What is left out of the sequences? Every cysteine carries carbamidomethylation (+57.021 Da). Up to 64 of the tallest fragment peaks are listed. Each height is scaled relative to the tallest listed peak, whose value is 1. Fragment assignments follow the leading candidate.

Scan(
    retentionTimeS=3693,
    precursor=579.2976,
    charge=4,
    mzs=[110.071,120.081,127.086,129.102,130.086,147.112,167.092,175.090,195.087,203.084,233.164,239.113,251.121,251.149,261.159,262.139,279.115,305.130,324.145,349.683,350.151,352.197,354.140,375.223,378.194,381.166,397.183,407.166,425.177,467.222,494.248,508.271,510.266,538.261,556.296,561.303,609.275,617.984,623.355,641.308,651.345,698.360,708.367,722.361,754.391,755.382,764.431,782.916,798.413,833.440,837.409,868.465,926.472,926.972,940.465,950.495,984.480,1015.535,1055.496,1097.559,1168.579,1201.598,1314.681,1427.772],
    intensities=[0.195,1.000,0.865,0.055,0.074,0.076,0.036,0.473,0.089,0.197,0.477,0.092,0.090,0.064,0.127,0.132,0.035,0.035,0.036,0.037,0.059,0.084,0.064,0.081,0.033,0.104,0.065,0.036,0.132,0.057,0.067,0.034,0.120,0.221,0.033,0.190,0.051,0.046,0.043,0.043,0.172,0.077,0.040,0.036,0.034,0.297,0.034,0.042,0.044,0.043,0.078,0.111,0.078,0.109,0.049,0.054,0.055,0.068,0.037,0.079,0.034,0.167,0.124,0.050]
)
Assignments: 110.071 (H immonium), 120.081 (F immonium), 129.102 (y1-H2O), 130.086 (y1-NH3), 147.112 (y1), 167.092 (internal-GH-CO), 175.090 (a2), 195.087 (internal-GH), 203.084 (b2), 233.164 (internal-FL-CO), 239.113 (internal-TH), 251.121 (internal-MF-CO), 251.149 (internal-HL), 261.159 (internal-FL), 262.139 (y2), 279.115 (internal-MF), 324.145 (internal-HW), 349.683 (y5²⁺), 350.151 (b3), 352.197 (internal-THL), 354.140 (internal-DTH), 375.223 (y3), 378.194 (y6²⁺), 381.166 (internal-GHW), 425.177 (internal-ADTH), 467.222 (internal-DTHL), 494.248 (internal-LGHW), 508.271 (y8²⁺), 561.303 (y4), 617.984 (y16³⁺), 698.360 (y5), 755.382 (y6), 782.916 (y13²⁺), 833.440 (y14²⁺), 868.465 (y7), 926.472 (y16²⁺), 926.972 (y16²⁺ M+1), 1015.535 (y8), 1201.598 (y10), 1314.681 (y11), 1427.772 (y12)
Peptide call: AMFLADTHLLGEFLGHWLDK, 99%
Modified residues: none | Matched intensity: 71% | Backbone bonds with an ion: 16 of 19 | Measured neutral mass: 2313.161 Da

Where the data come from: Species: Homo sapiens. Proteins were digested with trypsin. Dissociation method: HCD.